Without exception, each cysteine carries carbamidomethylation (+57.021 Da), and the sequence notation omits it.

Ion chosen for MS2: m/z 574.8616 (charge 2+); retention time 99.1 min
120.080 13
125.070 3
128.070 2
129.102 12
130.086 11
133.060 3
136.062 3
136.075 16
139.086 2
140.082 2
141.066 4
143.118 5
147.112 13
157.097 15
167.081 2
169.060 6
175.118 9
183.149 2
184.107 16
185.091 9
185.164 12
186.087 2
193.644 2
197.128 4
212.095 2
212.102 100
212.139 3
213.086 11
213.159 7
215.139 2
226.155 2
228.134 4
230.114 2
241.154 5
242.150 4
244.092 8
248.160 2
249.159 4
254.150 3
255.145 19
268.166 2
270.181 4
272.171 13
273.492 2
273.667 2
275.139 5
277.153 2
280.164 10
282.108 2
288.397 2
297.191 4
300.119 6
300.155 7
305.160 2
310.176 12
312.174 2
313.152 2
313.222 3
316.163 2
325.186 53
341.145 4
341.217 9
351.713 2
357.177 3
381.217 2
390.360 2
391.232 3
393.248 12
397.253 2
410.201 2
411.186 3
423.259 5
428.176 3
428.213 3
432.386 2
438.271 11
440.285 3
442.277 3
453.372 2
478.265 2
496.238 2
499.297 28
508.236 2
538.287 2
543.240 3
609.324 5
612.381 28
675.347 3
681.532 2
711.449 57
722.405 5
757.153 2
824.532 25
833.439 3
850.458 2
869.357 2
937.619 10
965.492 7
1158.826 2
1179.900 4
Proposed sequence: [Delta:H(2)C(2)]-ANLIVLGAVPR
ID confidence: 90%
Share of listed intensity explained: 56%; Cleavages seen: 8 of 10; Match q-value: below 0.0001; Taxon: Homo sapiens; Precursor neutral mass: 1147.709 Da
Explained peaks: b2 212.10; y7 711.45; b3 325.19; y5 499.30; y6 612.38; y8 824.53; y2-NH3 255.15; a2 184.11; y2 272.17; IV-CO internal 185.16; b4 438.27; y9 937.62; y1 175.12; NLI internal 341.22; IV internal 213.16; a3 297.19; LGA internal 242.15; NL internal 228.13; VP internal 197.13; VLG internal 270.18; y4 442.28; NLIV internal 440.29; AVP internal 268.17

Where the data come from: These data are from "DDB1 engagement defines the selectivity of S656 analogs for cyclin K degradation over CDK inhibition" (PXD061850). Origin (species): Homo sapiens. The sample: strain: OCI-AML5; material: cells. The enzyme used for digestion was trypsin. Instrument used: Q Exactive HF. Fragmentation used: HCD.